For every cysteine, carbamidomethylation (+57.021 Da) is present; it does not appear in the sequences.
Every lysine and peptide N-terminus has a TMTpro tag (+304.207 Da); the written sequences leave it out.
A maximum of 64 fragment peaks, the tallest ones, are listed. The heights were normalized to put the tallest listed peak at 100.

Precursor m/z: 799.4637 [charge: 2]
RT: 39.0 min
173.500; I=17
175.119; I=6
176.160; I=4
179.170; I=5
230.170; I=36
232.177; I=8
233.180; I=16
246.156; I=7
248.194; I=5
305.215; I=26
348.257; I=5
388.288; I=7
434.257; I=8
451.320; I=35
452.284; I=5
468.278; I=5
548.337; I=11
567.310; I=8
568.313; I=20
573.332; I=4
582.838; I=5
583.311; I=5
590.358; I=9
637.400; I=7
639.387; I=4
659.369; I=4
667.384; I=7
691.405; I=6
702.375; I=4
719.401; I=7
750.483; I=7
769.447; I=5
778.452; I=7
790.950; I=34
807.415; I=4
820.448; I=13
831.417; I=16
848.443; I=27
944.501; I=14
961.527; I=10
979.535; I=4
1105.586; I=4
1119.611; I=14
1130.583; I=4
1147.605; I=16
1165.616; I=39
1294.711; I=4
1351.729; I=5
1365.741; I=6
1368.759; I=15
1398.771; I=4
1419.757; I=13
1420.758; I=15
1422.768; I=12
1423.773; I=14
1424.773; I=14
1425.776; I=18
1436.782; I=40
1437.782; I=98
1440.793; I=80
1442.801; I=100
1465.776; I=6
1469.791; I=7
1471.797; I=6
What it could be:
* EREELWK: high
PTMs: only the fixed ones | Elemental formula: C60[13C]14H118N14[15N]4O20 | Theoretical neutral mass: 1596.9121 Da | Precursor error: +0.5 ppm | Bonds covered: 6 of 6 | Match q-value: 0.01 | Measured neutral mass: 1596.913 Da | Order not shown by the fragments: none
Peak assignments: 305.215 cleaved tag, 434.257 b1, 451.320 y1, 573.332 b2-NH3, 582.838 y6^2, 590.358 b2, 637.400 y2, 691.405 a3, 702.375 b3-NH3, 719.401 b3, 750.483 y3, 790.950 precursor-NH3^2, 820.448 a4, 831.417 b4-NH3, 848.443 b4, 944.501 b5-NH3, 961.527 b5, 1119.611 a6, 1130.583 b6-NH3, 1147.605 b6

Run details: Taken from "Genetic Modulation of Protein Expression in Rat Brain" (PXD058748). The material is from Rattus norvegicus. The sample: material: whole brain. Protease: trypsin. Measured on Orbitrap Fusion (HCD).